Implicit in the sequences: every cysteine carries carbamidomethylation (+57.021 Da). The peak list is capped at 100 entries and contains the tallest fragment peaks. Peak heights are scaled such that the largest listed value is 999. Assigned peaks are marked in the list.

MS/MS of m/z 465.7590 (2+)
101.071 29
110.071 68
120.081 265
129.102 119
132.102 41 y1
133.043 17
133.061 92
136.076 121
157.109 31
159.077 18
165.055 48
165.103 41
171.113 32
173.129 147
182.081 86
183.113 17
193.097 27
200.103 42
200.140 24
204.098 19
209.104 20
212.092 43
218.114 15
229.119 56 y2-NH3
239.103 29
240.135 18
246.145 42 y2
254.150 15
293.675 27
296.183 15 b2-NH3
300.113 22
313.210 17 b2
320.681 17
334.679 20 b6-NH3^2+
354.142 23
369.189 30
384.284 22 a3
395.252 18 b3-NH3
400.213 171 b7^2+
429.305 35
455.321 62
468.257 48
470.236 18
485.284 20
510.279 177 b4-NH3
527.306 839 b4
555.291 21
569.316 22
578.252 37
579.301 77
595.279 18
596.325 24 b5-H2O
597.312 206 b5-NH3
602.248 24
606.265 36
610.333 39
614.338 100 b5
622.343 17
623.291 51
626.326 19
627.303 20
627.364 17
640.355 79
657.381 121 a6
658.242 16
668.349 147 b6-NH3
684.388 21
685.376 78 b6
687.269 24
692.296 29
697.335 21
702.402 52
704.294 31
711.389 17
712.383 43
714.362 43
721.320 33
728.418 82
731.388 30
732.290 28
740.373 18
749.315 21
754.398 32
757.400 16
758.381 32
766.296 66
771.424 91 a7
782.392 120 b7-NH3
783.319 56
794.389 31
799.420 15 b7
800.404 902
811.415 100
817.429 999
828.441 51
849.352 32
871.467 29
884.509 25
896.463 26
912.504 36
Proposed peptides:
  RRVDSANL (very high, 99%)
Modified residues: none
Calculated mass: 929.5043 Da
Error: -0.9 ppm
Matched intensity: 31%
Bonds covered: 5 of 7
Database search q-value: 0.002
Species: Caenorhabditis elegans
Measured neutral mass: 929.503 Da
Cleavage: one end was not made by the enzyme
Order not shown by the fragments: V3-D4

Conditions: The analysed material came from Caenorhabditis elegans. Sample details: strain: syp-4::ha(ie29); gfp::cosa-1(meIs8); genotype: HA-tagged SYP-4, GFP-tagged COSA-1; material: meiotic nuclei from germline; time: young adult (48 hours after L1); medium: peptone-enriched nematode growth medium with E. coli OP50; treatment: bait: anti-HA antibody (SYP-4::HA); extract: anti-HA immunoprecipitation, in-gel digestion. Digestion enzyme: chymotrypsin.